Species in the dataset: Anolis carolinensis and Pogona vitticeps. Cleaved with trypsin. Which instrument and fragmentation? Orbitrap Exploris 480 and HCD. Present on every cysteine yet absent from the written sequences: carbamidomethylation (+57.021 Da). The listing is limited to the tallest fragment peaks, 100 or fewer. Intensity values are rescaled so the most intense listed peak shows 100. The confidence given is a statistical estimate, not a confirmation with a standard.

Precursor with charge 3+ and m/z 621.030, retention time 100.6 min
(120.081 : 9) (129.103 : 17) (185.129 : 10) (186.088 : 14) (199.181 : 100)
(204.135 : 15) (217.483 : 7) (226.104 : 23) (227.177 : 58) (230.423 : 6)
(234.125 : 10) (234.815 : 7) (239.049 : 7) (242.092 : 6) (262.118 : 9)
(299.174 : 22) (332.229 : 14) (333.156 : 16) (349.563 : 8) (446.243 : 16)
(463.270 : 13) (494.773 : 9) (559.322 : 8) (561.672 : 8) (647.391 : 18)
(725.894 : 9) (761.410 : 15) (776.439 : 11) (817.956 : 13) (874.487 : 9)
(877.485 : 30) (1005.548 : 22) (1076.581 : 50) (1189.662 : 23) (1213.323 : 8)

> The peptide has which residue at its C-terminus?
Lysine, K.

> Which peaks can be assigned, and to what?
a2 at 199.181, b2 at 227.177, y10 at 1076.581, y8 at 877.485, y11 at 1189.662, y9 at 1005.548, int. LAN at 299.174, y6 at 647.391, y1-H2O at 129.103, y4-NH3 at 446.243, int. ANF at 333.156, y14^2 at 761.410, y2 at 204.135, y3 at 332.229, int. AN at 186.088, y4 at 463.270, y15^2 at 817.956, y7 at 776.439, int. LA at 185.129, int. NF-CO at 234.125, int. NF at 262.118, y13^2 at 725.894, immonium F at 120.081, y16^2 at 874.487, y5-NH3 at 559.322

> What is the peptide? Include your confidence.
  ILLANFLAQTEALMKGK (99%)